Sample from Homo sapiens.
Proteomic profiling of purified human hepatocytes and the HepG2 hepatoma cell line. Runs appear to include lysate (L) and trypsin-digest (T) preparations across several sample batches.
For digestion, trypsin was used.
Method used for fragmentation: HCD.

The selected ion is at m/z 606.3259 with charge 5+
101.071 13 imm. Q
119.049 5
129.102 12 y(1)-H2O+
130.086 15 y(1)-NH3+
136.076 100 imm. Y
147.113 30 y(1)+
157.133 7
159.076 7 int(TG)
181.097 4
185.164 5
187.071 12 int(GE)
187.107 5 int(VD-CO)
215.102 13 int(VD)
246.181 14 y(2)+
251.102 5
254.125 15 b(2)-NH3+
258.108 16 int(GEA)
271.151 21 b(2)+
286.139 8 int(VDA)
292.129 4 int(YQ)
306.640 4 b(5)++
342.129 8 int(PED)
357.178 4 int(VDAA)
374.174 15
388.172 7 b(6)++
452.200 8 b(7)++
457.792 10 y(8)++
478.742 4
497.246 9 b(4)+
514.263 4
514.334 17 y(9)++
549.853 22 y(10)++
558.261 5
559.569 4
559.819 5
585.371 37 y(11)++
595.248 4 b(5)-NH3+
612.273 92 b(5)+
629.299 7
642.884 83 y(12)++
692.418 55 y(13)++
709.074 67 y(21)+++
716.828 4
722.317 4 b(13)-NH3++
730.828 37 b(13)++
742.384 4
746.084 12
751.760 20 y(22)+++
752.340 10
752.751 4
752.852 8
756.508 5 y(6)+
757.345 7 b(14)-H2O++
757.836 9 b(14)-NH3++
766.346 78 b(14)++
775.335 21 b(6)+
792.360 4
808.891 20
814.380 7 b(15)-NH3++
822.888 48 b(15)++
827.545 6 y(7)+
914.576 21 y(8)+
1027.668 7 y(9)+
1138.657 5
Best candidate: NRPEDYQGGRTGEAIVDAALSALRQLVK
Confidence: 99%
Elemental formula: C129H215N41O43
Precursor mass error: +1.1 ppm
Matched intensity: 88%
Protein's organism: Homo sapiens